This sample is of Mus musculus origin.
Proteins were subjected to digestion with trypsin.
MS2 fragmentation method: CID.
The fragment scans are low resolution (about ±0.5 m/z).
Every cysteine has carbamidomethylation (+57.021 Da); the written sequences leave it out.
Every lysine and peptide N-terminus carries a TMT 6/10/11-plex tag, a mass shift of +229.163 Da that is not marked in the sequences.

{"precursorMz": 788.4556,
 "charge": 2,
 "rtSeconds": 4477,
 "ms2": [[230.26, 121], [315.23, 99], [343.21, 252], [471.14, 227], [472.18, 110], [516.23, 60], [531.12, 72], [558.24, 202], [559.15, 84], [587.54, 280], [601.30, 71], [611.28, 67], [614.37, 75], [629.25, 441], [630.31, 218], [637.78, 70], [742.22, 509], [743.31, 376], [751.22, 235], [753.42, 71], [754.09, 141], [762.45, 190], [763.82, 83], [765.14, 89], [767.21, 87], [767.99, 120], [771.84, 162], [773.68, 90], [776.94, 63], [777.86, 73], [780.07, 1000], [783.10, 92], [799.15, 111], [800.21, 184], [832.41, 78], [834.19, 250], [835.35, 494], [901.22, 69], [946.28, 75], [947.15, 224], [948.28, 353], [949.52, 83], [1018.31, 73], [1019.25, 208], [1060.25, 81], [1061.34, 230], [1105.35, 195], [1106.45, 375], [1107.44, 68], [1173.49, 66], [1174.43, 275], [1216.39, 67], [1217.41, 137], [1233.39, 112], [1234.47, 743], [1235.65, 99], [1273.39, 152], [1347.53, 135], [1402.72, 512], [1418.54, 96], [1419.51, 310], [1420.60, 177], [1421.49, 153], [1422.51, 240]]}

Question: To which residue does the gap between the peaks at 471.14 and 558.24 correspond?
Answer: For a gap of 87.10, the match is serine (S), with residue mass 87.03.

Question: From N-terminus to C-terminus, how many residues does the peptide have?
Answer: Length: 12 residues.

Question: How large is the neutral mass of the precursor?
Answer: 1574.897 Da. Working: subtract the proton mass 1.00728 from the m/z, then multiply by 2.

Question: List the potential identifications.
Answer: LQSAIGFNIVER
Certainty: confident, 99%
Next best: none

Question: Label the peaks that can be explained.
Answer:
315.23: a1
343.21: b1
471.14: b2
516.23: y4
558.24: b3
559.15: b3 isotope
601.30: a4
611.28: b4-H2O
629.25: b4
742.22: b5
799.15: b6
834.19: y7
946.28: b7
947.15: y8
1018.31: y9
1060.25: b8
1105.35: y10
1173.49: b9
1216.39: y11-NH3
1233.39: y11

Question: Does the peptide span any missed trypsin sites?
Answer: Missed sites: 0.

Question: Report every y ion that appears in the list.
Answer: y4, y7, y8, y9, y10 and y11.

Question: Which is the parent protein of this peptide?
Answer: Archaemetzincin-2 (Amz2, Q400C8), residues 296 to 307.

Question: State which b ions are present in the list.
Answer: b1, b2, b3, b4, b5, b6, b7, b8 and b9.